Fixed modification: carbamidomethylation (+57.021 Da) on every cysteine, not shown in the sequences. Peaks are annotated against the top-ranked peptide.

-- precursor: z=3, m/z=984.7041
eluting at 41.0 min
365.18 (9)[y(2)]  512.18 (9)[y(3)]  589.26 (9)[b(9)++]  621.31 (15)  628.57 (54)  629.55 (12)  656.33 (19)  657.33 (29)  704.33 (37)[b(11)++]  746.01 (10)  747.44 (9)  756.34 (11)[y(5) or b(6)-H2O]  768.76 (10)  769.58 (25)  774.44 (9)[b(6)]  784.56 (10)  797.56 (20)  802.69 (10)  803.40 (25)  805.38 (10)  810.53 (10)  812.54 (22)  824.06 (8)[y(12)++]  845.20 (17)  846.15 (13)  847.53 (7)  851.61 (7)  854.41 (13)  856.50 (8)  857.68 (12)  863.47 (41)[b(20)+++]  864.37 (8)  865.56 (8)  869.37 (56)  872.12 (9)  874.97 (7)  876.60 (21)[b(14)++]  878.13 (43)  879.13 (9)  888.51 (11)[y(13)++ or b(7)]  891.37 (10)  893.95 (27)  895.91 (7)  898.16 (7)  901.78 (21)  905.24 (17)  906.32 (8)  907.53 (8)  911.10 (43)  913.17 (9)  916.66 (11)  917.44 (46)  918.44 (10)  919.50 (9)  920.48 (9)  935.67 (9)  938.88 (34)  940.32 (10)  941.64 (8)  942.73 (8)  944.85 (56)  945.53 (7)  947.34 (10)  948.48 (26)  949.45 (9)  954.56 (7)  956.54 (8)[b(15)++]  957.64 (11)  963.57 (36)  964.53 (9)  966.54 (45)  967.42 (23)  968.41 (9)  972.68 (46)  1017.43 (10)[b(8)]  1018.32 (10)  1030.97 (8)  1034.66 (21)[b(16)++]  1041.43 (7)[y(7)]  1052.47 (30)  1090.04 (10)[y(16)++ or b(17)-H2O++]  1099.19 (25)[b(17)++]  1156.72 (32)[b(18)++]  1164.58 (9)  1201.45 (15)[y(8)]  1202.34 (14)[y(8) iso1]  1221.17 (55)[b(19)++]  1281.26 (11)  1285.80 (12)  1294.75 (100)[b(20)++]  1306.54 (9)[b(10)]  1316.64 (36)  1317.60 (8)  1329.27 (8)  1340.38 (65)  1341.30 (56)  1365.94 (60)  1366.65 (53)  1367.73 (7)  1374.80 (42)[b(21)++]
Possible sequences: {"RTCQDINECETTNECREDEM[+15.9949]CW": "near certain"}
Modifications: oxidation on M20
Molecular formula: C112H174N36O48S5
Error: +0.7 ppm
Share of listed intensity explained: 26%
Cleavages seen: 13 of 21
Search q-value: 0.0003
From protein: EGF-containing fibulin-like extracellular matrix protein 1 (EFEMP1, Q12805)
Residues: 330-351
Organism: Homo sapiens
Cleavage: one end was not made by the enzyme
Stretches of unproven order: R1-I6, N7-E8, T12-E14

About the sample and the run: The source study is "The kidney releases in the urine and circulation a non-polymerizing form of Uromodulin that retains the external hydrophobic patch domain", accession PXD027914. The sample was prepared from Homo sapiens. Sample details: method: Orbitrap Fusion Lumos, chymotrypsin digest, CID. The proteins were cleaved with chymotrypsin. Ions fragmented via CID. Fragments were measured at unit resolution, so match them within 0.5 m/z.